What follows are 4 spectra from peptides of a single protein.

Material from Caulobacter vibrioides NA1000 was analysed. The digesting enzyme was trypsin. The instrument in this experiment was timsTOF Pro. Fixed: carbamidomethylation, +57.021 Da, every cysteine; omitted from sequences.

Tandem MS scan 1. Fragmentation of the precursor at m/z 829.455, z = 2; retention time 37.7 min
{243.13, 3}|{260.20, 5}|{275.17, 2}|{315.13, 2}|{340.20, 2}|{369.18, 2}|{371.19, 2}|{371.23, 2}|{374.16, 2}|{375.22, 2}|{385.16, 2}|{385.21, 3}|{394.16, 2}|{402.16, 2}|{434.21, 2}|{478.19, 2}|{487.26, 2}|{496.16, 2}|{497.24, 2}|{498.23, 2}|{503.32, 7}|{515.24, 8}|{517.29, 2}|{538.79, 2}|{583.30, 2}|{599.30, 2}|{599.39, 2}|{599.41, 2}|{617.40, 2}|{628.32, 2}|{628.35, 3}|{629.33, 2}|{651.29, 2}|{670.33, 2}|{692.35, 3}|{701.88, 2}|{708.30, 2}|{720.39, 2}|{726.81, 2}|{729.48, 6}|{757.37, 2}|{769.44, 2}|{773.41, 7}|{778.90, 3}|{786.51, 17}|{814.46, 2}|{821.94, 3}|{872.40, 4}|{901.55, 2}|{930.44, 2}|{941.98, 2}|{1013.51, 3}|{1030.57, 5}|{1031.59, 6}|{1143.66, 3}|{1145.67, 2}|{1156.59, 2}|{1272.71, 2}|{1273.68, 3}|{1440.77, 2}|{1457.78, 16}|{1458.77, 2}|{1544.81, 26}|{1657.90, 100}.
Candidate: ISGQEIEDGLIKDIK, firm, 99%
Peaks accounted for:
260.20: y2
315.13: internal-GQE
369.18: b4-NH3
375.22: y3
402.16: internal-SGQE
497.24: b5-H2O
498.23: b5-NH3
503.32: y4
515.24: b5
628.32: b6
628.35: y11-NH3++
720.39: y13-H2O++
729.48: y6
757.37: b7
786.51: y7
872.40: b8
901.55: y8
1030.57: y9
1031.59: y9 iso1
1143.66: y10
1272.71: y11
1440.77: y13-NH3
1457.78: y13
1544.81: y14
1657.90: p

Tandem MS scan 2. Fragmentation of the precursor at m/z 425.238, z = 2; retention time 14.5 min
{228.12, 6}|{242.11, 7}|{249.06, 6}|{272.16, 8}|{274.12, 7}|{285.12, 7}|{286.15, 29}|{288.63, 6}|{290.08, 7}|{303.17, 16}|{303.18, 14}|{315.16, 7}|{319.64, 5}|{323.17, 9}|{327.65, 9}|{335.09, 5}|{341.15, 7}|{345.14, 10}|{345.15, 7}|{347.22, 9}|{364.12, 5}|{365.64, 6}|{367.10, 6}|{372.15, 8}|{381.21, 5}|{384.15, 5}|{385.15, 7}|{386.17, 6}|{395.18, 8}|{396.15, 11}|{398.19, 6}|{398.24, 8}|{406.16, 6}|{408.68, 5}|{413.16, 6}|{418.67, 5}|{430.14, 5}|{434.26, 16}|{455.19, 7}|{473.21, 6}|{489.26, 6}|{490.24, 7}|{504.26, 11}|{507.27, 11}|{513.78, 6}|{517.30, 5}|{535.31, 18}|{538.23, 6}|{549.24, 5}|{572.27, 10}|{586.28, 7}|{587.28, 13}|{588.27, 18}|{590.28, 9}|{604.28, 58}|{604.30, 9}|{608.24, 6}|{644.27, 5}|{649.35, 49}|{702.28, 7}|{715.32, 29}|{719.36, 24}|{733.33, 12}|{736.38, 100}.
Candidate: LSNTSTVK, firm, 99%
Peaks accounted for:
315.16: b3
347.22: y3
434.26: y4
517.30: y5-H2O
535.31: y5
586.28: b6-H2O
587.28: b6-NH3
604.30: b6
649.35: y6
719.36: y7-NH3
736.38: y7

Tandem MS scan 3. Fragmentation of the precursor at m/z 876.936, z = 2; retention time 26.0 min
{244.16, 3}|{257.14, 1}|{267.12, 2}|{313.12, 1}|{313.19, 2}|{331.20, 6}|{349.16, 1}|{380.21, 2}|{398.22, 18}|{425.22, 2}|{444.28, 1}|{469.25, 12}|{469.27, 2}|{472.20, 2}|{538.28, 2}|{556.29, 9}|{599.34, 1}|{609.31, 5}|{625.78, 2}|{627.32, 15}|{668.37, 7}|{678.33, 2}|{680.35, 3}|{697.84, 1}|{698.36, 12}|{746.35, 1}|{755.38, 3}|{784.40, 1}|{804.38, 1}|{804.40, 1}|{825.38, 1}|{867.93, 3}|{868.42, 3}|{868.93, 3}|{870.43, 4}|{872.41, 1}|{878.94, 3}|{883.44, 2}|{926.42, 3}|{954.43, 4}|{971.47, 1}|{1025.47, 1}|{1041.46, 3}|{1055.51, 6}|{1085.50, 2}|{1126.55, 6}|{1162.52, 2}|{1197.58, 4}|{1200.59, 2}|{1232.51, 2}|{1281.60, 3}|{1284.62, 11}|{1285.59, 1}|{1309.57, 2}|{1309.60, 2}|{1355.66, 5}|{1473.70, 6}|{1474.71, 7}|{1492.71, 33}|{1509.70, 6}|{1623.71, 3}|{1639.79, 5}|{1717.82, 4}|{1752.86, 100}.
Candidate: LFHASAAGQSDSHLSPK, firm, 99%
Peaks accounted for:
244.16: y2
313.19: y3-H2O
331.20: y3
380.21: b3-H2O
398.22: b3
444.28: y4
469.25: b4
538.28: b5-H2O
556.29: b5
609.31: b6-H2O
627.32: b6
668.37: y6
678.33: y14++
680.35: b7-H2O
698.36: b7
746.35: b15-H2O++
755.38: b8
867.93: p-H2O++
868.42: p-NH3++
870.43: y8
883.44: b9
1055.51: y10
1085.50: b11
1126.55: y11
1197.58: y12
1284.62: y13
1309.60: b13
1355.66: y14
1474.71: y15-H2O
1492.71: y15
1509.70: b15
1639.79: y16
1752.86: p

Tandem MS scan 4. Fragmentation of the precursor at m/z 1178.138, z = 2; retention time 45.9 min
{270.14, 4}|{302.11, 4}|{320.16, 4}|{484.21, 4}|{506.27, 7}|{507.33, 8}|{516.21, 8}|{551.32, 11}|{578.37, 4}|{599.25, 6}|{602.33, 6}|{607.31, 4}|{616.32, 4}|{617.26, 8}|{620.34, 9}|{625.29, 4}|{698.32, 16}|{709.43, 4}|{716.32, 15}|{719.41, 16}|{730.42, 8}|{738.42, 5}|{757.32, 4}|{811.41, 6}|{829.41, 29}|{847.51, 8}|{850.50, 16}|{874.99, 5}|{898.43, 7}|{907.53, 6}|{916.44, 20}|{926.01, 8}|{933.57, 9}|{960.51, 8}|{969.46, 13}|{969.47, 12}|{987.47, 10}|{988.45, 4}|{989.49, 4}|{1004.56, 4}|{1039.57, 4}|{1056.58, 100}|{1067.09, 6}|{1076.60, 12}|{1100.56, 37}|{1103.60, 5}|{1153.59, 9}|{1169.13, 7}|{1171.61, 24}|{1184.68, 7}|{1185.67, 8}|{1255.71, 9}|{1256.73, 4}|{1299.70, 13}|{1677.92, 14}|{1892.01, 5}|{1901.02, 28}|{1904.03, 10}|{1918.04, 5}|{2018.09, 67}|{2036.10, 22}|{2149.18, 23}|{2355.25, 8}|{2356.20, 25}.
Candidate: DVDWTVLSAIAKPPLAATSVIGM, firm, 99%
Peaks accounted for:
320.16: y3
506.27: y5
516.21: b4
551.32: internal-PPLAAT
599.25: b5-H2O
607.31: y6
617.26: b5
698.32: b6-H2O
716.32: b6
811.41: b7-H2O
829.41: b7
874.99: b17++
898.43: b8-H2O
916.44: b8
960.51: b19-NH3++
969.47: b9-H2O
987.47: b9
1004.56: y20-H2O++
1056.58: y11
1100.56: b10
1103.60: b22++
1153.59: b11-H2O
1169.13: p-H2O++
1171.61: b11
1184.68: y12
1255.71: y13
1299.70: b12
1677.92: b16
2018.09: b20-H2O
2036.10: b20
2149.18: b21

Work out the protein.
TonB-dependent outer membrane channel HutA (hutA, A0A0H3CA06).

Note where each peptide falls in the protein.
ISGQEIEDGLIKDIK (60-74), DVDWTVLSAIAKPPLAATSVIGM (280-302), LFHASAAGQSDSHLSPK (456-472), LSNTSTVK (708-715).

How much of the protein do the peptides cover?
Out of 733 residues, 63; that is 9%.